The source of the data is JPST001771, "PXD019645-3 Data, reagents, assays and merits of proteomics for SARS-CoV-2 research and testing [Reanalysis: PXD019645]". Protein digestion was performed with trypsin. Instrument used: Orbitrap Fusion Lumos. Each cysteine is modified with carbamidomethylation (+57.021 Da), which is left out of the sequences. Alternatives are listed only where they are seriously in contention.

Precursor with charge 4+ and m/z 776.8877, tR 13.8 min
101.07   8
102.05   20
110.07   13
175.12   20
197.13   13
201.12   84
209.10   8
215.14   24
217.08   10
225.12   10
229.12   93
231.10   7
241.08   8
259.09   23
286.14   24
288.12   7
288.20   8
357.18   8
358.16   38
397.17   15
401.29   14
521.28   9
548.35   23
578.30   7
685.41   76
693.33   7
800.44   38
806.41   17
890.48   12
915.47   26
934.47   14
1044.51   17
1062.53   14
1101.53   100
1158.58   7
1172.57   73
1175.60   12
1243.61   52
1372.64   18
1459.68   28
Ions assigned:
1101.53  y9
229.12  b2
201.12  a2
685.41  y5
1172.57  y10
1243.61  y11
358.16  b3
800.44  y6
1459.68  y13
915.47  y7
286.14  int LGD
548.35  y4
259.09  int EE
102.05  immonium E
175.12  y1
1372.64  y12
1044.51  y8
401.29  y3
110.07  immonium H
217.08  int SE
101.07  immonium Q
288.20  y2
209.10  int AH
241.08  int EE-H2O
357.18  int GDLA
231.10  int EE-CO
288.12  int SEA
Candidate: VEELGDLAQAHIQQLSEAAGEDDHFLIR
Reliability: 99%
Mods: none; Elemental formula: C134H210N38O47; Calculated monoisotopic mass: 3103.5211 Da; Precursor error: +0.2 ppm; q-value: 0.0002; Precursor neutral mass: 3103.522 Da